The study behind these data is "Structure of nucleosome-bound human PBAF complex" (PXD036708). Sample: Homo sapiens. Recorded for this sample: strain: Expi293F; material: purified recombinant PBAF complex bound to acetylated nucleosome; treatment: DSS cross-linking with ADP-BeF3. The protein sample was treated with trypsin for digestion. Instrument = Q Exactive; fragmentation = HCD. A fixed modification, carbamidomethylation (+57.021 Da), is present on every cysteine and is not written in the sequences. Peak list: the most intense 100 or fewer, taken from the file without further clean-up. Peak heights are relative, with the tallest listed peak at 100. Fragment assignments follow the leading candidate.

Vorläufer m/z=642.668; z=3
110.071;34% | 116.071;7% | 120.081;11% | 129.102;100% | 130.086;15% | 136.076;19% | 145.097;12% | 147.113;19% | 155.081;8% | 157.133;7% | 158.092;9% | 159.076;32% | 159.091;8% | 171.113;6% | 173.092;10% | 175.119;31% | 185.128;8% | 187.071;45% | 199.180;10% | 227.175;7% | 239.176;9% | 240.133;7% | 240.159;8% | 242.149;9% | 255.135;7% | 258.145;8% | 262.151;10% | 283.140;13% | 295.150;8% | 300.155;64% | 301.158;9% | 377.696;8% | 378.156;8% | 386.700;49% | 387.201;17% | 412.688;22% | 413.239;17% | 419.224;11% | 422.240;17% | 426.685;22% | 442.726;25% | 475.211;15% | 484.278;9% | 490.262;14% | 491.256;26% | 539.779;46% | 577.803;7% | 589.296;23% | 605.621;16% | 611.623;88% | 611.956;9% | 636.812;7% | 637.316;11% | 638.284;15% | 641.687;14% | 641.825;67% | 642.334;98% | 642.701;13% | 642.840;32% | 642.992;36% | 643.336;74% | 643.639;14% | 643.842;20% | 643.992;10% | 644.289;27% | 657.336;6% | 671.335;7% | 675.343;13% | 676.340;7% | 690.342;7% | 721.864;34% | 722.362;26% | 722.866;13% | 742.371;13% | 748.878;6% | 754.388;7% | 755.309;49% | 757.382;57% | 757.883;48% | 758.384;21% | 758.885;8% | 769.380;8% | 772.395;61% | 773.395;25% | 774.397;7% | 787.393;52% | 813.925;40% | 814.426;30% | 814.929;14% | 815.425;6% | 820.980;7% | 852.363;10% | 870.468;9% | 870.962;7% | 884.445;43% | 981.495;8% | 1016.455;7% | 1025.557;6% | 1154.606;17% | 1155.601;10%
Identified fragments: 147.113 is y1 +K; 419.224 is y4 +GSQ; 490.262 is y5 +A; 675.343 is y7 +GQ; 772.395 is y8 +P; 386.700 is y8(2+); 1016.455 is y10 +DE; 636.812 is y12(2+) +KQ; 721.864 is y14(2+) +GL; 757.382 is y15(2+) +A; 813.925 is y16(2+) +L; 870.468 is y17(2+) +L; 187.071 is b2 +DA; 300.155 is b3 +L; 413.239 is b4 +L; 484.278 is b5 +A; 1025.557 is b10; 1154.606 is b11 +E; 577.803 is b11(2+); 754.388 is b15(2+); 129.102 is y1-H2O; 130.086 is y1-NH3; 258.145 is y2-NH3; 173.092 is y3-NH3(2+); 657.336 is y7-H2O; 377.696 is y8-H2O(2+); 159.076 is a2; 242.149 is int(LAG); 283.140 is int(PGQ); 301.158 is b3 isotope; 387.201 is y8(2+) isotope; 676.340 is y7 isotope; 722.362 is y14(2+) isotope; 722.866 is y14(2+) 2nd isotope; 757.883 is y15(2+) isotope; 758.384 is y15(2+) 2nd isotope; 758.885 is y15(2+) 3rd isotope; 773.395 is y8 isotope; 774.397 is y8 2nd isotope; 814.426 is y16(2+) isotope; 814.929 is y16(2+) 2nd isotope; 815.425 is y16(2+) 3rd isotope; 870.962 is y17(2+) isotope; 1155.601 is b11 isotope
Candidate: DALLAGLKQDEPGQAGSQK
Probability: 0.99
Chemical formula: C81H136N24O30; Matched intensity: 44%; Bonds covered: 12 of 18; Measured neutral mass: 1924.982 Da